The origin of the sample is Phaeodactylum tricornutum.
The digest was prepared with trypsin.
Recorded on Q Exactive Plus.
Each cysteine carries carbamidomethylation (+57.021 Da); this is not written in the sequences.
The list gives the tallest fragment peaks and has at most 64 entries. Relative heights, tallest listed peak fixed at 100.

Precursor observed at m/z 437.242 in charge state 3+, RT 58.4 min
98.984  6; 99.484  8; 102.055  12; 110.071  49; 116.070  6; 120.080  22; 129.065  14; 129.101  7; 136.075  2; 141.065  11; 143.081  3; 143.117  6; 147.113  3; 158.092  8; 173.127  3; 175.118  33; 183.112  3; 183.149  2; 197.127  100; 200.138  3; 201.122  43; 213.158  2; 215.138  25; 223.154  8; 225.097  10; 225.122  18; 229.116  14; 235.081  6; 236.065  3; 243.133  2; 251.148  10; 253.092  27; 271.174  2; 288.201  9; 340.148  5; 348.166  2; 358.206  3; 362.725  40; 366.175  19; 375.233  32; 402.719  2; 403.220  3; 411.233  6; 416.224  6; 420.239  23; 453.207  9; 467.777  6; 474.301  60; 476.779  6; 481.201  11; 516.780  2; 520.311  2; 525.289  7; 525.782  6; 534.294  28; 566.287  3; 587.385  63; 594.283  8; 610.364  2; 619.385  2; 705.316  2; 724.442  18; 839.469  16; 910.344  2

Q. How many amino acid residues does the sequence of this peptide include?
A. 11 residues long.

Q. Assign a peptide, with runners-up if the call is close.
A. ELDLDHLVSLR (99%)

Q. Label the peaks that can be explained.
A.
102.06  a1
110.07  imm(H)
158.09  y1-17
173.13  int(SL-28)
175.12  y1
183.11  int(SL-18)
201.12  int(SL)
213.16  int(LV)
215.14  a2
223.15  int(HL-28)
225.10  int(DH-28)
225.12  b2-18
229.12  int(LD)
243.13  b2
251.15  int(HL)
253.09  int(DH)
271.17  y2-17
288.20  y2
340.15  b3-18
358.21  y3-17
362.73  y6^2
366.18  int(LDH)
375.23  y3
411.23  y7-18^2
420.24  y7^2
467.78  y8-18^2
474.30  y4
476.78  y8^2
481.20  int(DLDH)
525.29  y9-18^2
525.78  y9-17^2
534.29  y9^2
587.39  y5
705.32  b6-18
724.44  y6
839.47  y7

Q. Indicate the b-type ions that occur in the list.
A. b2.

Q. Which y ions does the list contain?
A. y1, y2, y3, y4, y5, y6, y7, y8 and y9.

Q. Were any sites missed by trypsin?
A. Missed sites: 0.